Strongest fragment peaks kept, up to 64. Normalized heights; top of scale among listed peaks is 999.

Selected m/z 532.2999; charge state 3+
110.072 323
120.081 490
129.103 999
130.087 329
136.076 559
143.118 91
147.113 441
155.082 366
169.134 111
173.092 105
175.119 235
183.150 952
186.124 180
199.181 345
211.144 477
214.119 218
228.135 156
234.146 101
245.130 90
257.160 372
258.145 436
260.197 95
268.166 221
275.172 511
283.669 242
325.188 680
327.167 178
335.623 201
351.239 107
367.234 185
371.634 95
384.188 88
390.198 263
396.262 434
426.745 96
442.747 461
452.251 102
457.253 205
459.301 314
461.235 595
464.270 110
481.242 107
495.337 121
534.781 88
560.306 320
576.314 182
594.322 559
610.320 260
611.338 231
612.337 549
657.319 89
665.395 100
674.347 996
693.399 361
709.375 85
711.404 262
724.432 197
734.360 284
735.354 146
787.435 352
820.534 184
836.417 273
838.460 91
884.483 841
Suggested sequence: ESKGPIVPLNVADQK (confidence 99%)
Mods: none | Molecular formula: C70H119N19O23 | Precursor mass error: +3.3 ppm | Backbone bonds with an ion: 10 of 14 | Protein match: Solute carrier family 12 member 2 (Slc12a2, P55012) | Protein positions: 986-1000 | Species: Mus musculus | Measured neutral mass: 1593.878 Da | Stretches of unproven order: E1-K3, G4-I6
Peak labels: {"y1-H2O": 129.10, "y1-NH3": 130.09, "y1": 147.11, "int(GP)": 155.08, "b3²⁺": 173.09, "int(PI-CO)": 183.15, "int(KG)": 186.12, "int(PI)": 211.14, "int(NV)": 214.12, "int(LN)": 228.14, "y2-H2O": 257.16, "y2-NH3": 258.15, "int(GPI)": 268.17, "y2": 275.17, "int(PLN)": 325.19, "b3-H2O": 327.17, "int(GPIV)": 367.23, "b4-H2O": 384.19, "y3": 390.20, "int(KGPI)": 396.26, "y8²⁺": 442.75, "y4": 461.24, "b5-H2O": 481.24, "y5": 560.31, "b6-H2O": 594.32, "int(PLNVAD)": 610.32, "b6": 612.34, "y6-NH3": 657.32, "y6": 674.35, "b7-H2O": 693.40, "b7": 711.40, "y7": 787.44, "y8": 884.48}

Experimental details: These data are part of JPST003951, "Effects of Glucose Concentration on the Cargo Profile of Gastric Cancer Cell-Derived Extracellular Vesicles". Sample: Mus musculus. The study asks how glucose availability shapes the cargo of extracellular vesicles released by gastric cancer cells. GAN-KP mouse gastric cancer cells were cultured in normal glucose, high glucose or long-term high glucose (a model of chronic diabetes), and EVs from the conditioned media were profiled by proteomics and transcriptomics. Sample conditions: strain: GAN-KP gastric cancer cells; material: extracellular vesicles from conditioned medium. Cleavage enzyme: trypsin. Source instrument: Q Exactive.